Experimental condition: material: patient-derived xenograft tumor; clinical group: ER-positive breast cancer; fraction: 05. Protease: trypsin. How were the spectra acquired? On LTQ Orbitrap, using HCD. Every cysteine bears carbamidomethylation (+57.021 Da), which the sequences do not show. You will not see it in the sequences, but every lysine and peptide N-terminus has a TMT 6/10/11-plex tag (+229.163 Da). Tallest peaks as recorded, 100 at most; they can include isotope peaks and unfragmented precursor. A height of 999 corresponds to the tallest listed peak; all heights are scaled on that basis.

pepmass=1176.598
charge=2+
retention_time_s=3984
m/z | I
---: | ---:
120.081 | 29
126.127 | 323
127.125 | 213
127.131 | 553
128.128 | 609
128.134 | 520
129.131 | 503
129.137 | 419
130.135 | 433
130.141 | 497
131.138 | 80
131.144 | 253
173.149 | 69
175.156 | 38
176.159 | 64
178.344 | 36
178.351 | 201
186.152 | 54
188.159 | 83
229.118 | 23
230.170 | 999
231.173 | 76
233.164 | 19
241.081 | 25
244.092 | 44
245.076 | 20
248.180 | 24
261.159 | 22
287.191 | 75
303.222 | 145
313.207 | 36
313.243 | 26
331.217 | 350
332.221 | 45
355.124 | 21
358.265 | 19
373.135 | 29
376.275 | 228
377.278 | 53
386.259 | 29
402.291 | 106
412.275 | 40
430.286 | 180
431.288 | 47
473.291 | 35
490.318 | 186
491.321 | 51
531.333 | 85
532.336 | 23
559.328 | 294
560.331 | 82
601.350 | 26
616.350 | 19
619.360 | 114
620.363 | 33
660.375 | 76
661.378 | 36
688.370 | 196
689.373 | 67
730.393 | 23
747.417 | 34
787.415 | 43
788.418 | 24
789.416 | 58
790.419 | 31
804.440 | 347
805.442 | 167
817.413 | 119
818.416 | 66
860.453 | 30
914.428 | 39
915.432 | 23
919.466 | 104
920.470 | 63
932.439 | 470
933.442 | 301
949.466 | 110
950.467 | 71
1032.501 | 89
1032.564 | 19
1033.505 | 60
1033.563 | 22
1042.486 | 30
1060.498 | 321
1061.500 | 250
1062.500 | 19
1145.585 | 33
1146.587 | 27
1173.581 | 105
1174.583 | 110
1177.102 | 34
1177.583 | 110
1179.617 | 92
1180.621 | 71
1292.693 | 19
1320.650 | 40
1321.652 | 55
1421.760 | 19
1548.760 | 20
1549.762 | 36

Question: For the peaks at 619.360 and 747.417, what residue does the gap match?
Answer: Peak-to-peak difference 128.057; matches glutamine (Q), residue mass 128.059.

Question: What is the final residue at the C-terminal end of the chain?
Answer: Lysine (K)

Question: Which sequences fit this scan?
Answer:
1. TVEEEDQIFLDGQENK (99%)

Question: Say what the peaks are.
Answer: 230.17: whole tag, 128.13: tag reporter, 127.13: tag reporter, 128.13: tag reporter, 129.13: tag reporter, 130.14: tag reporter, 932.44: b6, 130.14: tag reporter, 129.14: tag reporter, 331.22: b1, 804.44: y5, 126.13: tag reporter, 1060.50: b7, 933.44: b6 13C, 559.33: b3, 131.14: tag reporter, 1061.50: b7 13C, 376.28: y1, 127.13: tag reporter, 688.37: b4, 490.32: y2, 430.29: b2, 805.44: y5 13C, 303.22: a1, 817.41: b5, 619.36: y3, 1174.58: b8 13C, 402.29: a2, 1173.58: b8, 919.47: y6, 1179.62: y8, 1032.50: a7, 531.33: a3, 560.33: b3 13C, 131.14: tag reporter, 231.17: whole tag 13C, 660.38: a4, 1180.62: y8 13C, 689.37: b4 13C, 818.42: b5 13C, 920.47: y6 13C, 1033.51: a7 13C, 789.42: a5, 1321.65: b9 13C, 377.28: y1 13C, 491.32: y2 13C, 431.29: b2 13C, 332.22: b1 13C, 244.09: internal DQ, 787.42: y5-NH3, 412.28: b2-H2O, 1320.65: b9, 914.43: b6-H2O, 661.38: a4 13C, 1549.76: b11 13C, 473.29: y2-NH3, 747.42: y4, 620.36: y3 13C, 1145.59: a8, 790.42: a5 13C, 1042.49: b7-H2O, 120.08: F immonium, 373.14: internal EDQ, 1146.59: a8 13C, 601.35: y3-H2O, 788.42: y5-NH3 13C, 915.43: b6-H2O 13C, 730.39: y4-NH3, 229.12: internal VE, 532.34: a3 13C, 261.16: internal IF, 355.12: internal EDQ-H2O, 1548.76: b11, 245.08: internal ED, 233.16: internal IF-CO, 1292.69: y9, 1062.50: b7 13C2, 358.27: y1-H2O

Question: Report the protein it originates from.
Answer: Nuclear envelope pore membrane protein POM 121 (POM121, Q96HA1, Homo sapiens), residues 324 to 339; number of other genes with the same peptide: 2.

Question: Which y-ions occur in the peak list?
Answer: y1, y2, y3, y4, y5, y6, y8 and y9.

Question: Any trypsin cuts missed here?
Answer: Missed sites: 0.